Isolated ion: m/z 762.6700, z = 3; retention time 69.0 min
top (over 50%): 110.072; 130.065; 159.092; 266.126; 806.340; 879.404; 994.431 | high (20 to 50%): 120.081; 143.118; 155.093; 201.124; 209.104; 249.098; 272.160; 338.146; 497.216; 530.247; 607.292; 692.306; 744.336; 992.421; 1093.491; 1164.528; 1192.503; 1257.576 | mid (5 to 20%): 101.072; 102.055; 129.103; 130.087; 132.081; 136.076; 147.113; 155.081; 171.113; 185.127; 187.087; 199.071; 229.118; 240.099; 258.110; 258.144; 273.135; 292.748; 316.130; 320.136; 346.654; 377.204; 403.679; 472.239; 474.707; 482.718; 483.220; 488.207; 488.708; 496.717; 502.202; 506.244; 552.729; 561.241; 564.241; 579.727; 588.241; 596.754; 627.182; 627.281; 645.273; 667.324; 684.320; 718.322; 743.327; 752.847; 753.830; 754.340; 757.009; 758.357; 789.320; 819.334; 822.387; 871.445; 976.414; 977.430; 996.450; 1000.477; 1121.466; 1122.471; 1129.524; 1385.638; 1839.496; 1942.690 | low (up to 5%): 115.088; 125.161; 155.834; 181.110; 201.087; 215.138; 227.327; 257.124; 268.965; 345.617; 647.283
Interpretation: HAEPEQNWEAVDGSQTETEK with an M+1 precursor - 90%
PTMs: none | Calculated mass: 2283.9880 Da | Share of listed intensity explained: 61% | Bonds covered: 15 of 19 | Measured neutral mass: 2284.988 Da (M+1 peak)
Annotation: 147.113 y1, 377.204 y3, 506.244 y4, 607.292 y5, 822.387 y7, 879.404 y8, 994.431 y9, 1093.491 y10, 1164.528 y11, 647.283 y12++, 209.104 b2, 338.146 b3, 564.241 b5, 692.306 b6, 346.654 b6++, 806.340 b7, 403.679 b7++, 992.421 b8, 496.717 b8++, 1121.466 b9, 561.241 b9++, 1192.503 b10, 596.754 b10++, 129.103 y1-H2O, 130.087 y1-NH3, 258.144 y2-H2O, 718.322 y6-NH3, 976.414 y9-H2O, 488.708 y9-H2O++, 320.136 b3-H2O, 789.320 b7-NH3, 488.207 b8-NH3++, 552.729 b9-NH3++, 588.241 b10-NH3++, 181.110 a2, 143.118 internal AV-CO, 171.113 internal AV, 201.087 internal AE, 240.099 internal EQ-H2O, 258.110 internal EQ, 316.130 internal WE, 101.072 Q immonium, 102.055 E immonium, 110.072 H immonium, 159.092 W immonium, 497.216 b8++ M+1, 1122.471 b9 M+1

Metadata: This sample is of Homo sapiens origin. The sample: material: prostate tissue, formalin-fixed paraffin-embedded; method: Super-SILAC spike-in standard, SAX fractionation, Q Exactive; extract: whole cell protein extract, FASP digest. The protease used was trypsin. Note that fragmentation was by HCD.